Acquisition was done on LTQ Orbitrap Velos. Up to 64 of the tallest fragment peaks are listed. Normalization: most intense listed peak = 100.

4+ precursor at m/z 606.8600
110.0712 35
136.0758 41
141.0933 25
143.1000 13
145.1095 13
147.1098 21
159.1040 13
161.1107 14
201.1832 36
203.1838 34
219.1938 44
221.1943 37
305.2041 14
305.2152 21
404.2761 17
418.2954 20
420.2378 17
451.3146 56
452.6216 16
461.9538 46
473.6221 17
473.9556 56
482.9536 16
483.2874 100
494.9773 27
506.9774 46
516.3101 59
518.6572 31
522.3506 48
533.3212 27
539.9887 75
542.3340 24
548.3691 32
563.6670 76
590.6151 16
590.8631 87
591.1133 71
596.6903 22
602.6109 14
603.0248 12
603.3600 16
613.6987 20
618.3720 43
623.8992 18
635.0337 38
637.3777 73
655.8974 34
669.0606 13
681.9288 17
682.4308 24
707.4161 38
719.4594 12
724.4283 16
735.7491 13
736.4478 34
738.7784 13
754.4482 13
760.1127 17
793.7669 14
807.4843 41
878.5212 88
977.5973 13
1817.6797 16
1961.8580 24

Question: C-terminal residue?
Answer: Lysine (K)

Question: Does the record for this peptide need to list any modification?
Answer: Yes. Mods: an iTRAQ 8-plex tag on the N-terminus, oxidation on M5, an iTRAQ 8-plex tag on K6 and an iTRAQ 8-plex tag on K14.

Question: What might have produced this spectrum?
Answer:
  (+304.21)-VVDLM(+15.99)K(+304.21)HVAAVDAK(+304.21) (confidence 99%)

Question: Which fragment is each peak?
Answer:
* 110.0712 = Imm-H
* 305.2152 = intact tag
* 404.2761 = b1
* 451.3146 = y1
* 483.2874 = b7+++
* 516.3101 = b8+++
* 522.3506 = y2
* 539.9887 = b9+++
* 563.6670 = b10+++
* 590.8631 = prec-CH4SO++++
* 591.1133 = prec-CH4SO++++ isotope
* 596.6903 = b11+++
* 602.6109 = prec-NH3++++
* 603.0248 = y11+++
* 603.3600 = y11+++ isotope
* 618.3720 = b3
* 635.0337 = b12+++
* 637.3777 = y3
* 655.8974 = b6++
* 724.4283 = b7++
* 736.4478 = y4
* 807.4843 = y5
* 977.5973 = y7

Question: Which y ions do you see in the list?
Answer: y1, y2, y3, y4, y5, y7 and y11.

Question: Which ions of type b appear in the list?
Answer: b1, b3, b6, b7, b8, b9, b10, b11 and b12.

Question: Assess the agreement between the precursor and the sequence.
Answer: theoretical_mz=606.8657; error=-9.4 ppm.

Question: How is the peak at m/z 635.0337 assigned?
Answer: The ion observed at m/z 635.0337 is b12+++. It represents the first 12 residues (VVDLMKHVAAVD), charge 3+.